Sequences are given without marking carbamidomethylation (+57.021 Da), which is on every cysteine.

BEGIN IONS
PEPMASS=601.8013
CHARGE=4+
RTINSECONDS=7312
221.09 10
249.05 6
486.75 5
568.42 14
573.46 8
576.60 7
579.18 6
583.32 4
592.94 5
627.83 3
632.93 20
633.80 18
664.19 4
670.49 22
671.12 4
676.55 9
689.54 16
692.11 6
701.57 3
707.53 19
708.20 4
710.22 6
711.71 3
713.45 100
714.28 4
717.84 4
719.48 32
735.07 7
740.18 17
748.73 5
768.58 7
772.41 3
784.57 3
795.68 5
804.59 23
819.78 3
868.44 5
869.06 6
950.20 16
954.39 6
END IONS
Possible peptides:
1) TFEQYQETLEYILSHHVTR(+10.01) 99%
Modifications: a heavy SILAC label on R19; Formula: C102[13C]6H160N24[15N]4O34; Precursor mass error: +1.1 ppm; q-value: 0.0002; Species: Staphylococcus aureus; Residues the ladder does not order: T1-F2, I12-R19
What each peak is: y8^2 486.75 | y9^2 568.42 | y10^2 632.93 | y11^2 689.54 | y12^2 740.18 | y13^2 804.59 | y14^2 868.44 | y15^2 950.20 | y16^3 676.55 | y17^3 719.48 | b2 249.05 | y14-H2O^3 573.46 | y16-H2O^3 670.49 | y17-H2O^3 713.45 | a2 221.09

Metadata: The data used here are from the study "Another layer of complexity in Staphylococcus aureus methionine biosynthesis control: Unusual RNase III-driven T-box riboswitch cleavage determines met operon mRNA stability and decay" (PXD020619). organism=Staphylococcus aureus subsp. aureus str. Newman. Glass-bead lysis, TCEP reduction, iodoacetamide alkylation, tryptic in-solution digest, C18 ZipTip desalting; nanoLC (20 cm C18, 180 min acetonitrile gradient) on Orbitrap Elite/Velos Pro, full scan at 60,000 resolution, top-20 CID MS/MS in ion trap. The protease used was trypsin. Precursor fragmentation: CID. MS2 resolution: low (0.5 m/z tolerance).